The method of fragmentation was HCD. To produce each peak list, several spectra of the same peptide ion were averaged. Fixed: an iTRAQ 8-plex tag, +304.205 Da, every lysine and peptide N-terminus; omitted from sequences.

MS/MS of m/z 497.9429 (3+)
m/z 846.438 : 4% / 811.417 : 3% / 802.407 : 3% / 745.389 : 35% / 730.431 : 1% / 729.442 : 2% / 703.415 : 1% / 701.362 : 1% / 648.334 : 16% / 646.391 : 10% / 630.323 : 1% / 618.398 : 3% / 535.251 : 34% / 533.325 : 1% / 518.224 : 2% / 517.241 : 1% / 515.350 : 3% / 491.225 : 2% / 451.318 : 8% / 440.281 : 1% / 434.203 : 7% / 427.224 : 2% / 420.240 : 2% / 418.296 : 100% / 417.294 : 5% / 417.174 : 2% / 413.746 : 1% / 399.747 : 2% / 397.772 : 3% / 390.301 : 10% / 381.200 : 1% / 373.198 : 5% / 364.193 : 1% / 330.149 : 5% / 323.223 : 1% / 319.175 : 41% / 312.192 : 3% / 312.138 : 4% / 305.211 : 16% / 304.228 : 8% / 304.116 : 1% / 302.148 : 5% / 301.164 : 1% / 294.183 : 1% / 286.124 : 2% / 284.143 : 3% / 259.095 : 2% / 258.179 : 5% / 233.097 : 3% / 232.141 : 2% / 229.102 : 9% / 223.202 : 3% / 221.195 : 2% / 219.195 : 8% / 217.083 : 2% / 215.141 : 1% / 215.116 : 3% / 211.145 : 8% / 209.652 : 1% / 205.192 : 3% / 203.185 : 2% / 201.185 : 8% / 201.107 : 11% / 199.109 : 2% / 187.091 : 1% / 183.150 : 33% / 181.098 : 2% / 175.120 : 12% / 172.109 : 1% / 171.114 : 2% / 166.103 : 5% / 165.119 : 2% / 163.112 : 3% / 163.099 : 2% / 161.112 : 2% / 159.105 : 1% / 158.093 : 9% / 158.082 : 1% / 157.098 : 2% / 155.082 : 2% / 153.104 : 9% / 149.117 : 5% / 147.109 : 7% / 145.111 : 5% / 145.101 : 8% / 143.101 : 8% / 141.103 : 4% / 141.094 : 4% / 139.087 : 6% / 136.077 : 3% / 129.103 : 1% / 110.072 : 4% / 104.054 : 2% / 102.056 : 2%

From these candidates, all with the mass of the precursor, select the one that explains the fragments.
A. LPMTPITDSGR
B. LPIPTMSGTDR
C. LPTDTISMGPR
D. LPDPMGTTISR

A: LPMTPITDSGR. Compare the matched b and y ions: 12 for A, 4 for B, 4 for C and 3 for D.

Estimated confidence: secure
Fragment annotation:
175.120 y1
232.141 y2
319.175 y3
434.203 y4
535.251 y5
648.334 y6
745.389 y7
373.198 y7(2+)
846.438 y8
418.296 b1
515.350 b2
646.391 b3
158.093 y1-NH3
215.116 y2-NH3
301.164 y3-H2O
302.148 y3-NH3
417.174 y4-NH3
517.241 y5-H2O
518.224 y5-NH3
630.323 y6-H2O
364.193 y7-H2O(2+)
390.301 a1
618.398 a3
171.114 TP-CO internal
181.098 TP-H2O internal
183.150 PI-CO internal
199.109 TP internal
201.107 PM-CO internal
211.145 PI internal
215.141 IT internal
217.083 TD internal
229.102 PM internal
233.097 MT internal
294.183 TPI-H2O internal
304.116 TDS internal
312.138 PMT-H2O internal
312.192 TPI internal
330.149 PMT internal
427.224 PITD internal
104.054 M immonium
305.211 whole tag